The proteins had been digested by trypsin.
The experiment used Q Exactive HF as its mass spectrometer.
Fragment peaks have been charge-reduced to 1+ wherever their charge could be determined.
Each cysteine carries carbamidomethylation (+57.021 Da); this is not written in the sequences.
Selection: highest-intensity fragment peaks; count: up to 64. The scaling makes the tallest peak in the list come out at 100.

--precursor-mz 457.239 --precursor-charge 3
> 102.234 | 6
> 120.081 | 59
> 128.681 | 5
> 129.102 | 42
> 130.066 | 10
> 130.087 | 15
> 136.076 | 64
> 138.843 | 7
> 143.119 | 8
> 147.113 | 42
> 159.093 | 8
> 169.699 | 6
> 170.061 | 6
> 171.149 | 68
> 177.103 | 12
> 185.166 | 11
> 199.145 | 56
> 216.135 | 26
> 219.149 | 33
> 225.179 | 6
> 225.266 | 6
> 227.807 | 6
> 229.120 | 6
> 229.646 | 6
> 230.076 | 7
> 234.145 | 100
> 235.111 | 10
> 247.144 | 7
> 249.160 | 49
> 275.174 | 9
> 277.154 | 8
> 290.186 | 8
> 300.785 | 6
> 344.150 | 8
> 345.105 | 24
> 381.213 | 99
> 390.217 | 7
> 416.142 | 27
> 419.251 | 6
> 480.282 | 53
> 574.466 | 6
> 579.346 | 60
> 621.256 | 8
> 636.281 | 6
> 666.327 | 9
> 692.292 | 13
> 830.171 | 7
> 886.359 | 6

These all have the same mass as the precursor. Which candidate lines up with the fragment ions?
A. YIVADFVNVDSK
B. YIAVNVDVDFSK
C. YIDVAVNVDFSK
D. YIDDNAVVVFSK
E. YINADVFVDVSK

D, YIDDNAVVVFSK.

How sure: almost certain, 99%
Assignments: imm F at 120.081; y1-H2O at 129.102; y1-NH3 at 130.087; imm Y at 136.076; y1 at 147.113; internal VV-CO at 171.149; internal VV at 199.145; y2-H2O at 216.135; internal VF-CO at 219.149; internal ID at 229.120; internal DN at 230.076; y2 at 234.145; internal VF at 247.144; a2 at 249.160; b2 at 277.154; internal DDN at 345.105; y3 at 381.213; internal DDNA at 416.142; y4 at 480.282; y5 at 579.346; b5 at 621.256; b6 at 692.292